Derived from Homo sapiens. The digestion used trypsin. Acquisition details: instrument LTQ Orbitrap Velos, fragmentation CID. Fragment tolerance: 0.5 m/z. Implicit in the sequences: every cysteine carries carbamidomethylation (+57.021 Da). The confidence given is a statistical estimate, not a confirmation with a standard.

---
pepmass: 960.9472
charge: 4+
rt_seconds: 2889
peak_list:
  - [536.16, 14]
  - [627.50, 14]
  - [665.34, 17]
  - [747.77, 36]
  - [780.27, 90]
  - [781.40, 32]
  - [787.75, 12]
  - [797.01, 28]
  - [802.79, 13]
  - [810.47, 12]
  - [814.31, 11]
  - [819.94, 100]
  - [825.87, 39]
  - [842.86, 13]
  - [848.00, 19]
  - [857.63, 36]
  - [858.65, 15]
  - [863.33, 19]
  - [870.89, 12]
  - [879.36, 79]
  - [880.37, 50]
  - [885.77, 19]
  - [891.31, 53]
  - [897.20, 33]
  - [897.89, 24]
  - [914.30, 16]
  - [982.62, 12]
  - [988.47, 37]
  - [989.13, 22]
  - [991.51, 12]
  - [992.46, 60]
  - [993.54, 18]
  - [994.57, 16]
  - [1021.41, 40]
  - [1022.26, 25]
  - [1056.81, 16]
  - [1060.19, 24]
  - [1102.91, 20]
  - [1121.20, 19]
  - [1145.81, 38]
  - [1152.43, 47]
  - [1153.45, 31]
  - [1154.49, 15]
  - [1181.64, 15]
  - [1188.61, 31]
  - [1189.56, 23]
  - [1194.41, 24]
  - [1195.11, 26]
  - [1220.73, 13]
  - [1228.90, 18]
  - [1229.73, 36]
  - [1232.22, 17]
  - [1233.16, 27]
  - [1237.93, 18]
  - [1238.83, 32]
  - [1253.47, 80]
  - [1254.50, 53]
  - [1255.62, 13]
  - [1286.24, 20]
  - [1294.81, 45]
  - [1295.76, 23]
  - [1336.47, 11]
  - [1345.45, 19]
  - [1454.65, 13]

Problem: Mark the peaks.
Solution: 536.16 (y4) | 665.34 (y5) | 780.27 (y6) | 879.36 (y7) | 992.46 (y8) | 1152.43 (y9) | 1253.47 (y10) | 991.51 (b9) | 870.89 (b16²⁺) | 1056.81 (b20²⁺) | 1121.20 (b21²⁺) | 747.77 (b21³⁺) | 1194.41 (b22²⁺) | 797.01 (b22³⁺) | 825.87 (b23³⁺) | 1294.81 (b24²⁺) | 1345.45 (b25²⁺) | 897.20 (b25³⁺) | 988.47 (b27³⁺) | 1021.41 (b28³⁺) | 1145.81 (b31³⁺) | 1188.61 (b32³⁺) | 781.40 (y6 isotope) | 880.37 (y7 isotope) | 993.54 (y8 isotope) | 1153.45 (y9 isotope) | 1254.50 (y10 isotope)

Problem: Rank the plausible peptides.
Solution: IADNKQSSFKADVQAHGEGQEFSITCLVDEEEMK (prob. 99%)